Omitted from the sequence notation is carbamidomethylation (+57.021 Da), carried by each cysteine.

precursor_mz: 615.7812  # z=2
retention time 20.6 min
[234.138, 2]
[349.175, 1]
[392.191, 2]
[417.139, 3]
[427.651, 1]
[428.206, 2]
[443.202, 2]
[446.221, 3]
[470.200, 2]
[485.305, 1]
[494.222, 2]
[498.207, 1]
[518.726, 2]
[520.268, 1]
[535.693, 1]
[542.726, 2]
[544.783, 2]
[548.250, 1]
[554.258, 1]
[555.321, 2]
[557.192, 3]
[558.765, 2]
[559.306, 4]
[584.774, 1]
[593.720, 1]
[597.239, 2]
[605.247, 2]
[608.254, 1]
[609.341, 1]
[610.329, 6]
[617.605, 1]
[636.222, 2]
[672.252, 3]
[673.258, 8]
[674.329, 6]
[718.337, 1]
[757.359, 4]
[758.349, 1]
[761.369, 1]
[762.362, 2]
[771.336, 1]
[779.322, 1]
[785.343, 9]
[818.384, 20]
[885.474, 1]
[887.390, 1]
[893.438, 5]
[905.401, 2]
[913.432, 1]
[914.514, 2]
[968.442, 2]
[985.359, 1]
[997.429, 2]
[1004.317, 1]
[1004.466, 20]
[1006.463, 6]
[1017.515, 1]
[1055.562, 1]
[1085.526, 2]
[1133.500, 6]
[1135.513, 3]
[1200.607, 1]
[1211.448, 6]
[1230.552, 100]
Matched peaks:
y(3) +DSK	349.175
y(4) +P	446.221
y(5) +I	559.306
y(6) +D	674.329
y(7) +S	761.369
y(8) +G	818.384
y(9) +W	1004.466
y(10) +E	1133.500
b(4)	470.200
b(6) +SD	672.252
b(7) +I	785.343
b(9) +PD	997.429
y(4)-H2O	428.206
y(9)-NH3²⁺	494.222
precursor	1230.552
Candidate sequences:
  PEWGSDIPDSK (confident)
Precursor mass error: -7.0 ppm
Cleavages seen: 9 of 10
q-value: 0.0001
Protein's organism: Periconia digitata
Measured neutral mass: 1229.548 Da
Residues the ladder does not order: S10-K11

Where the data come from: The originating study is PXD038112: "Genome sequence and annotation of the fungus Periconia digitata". Taxon: Periconia digitata. Sample conditions: strain: Y3 (CNCM I-4278); material: mycelium. Enzyme: trypsin. Mass spectrometer: timsTOF Pro.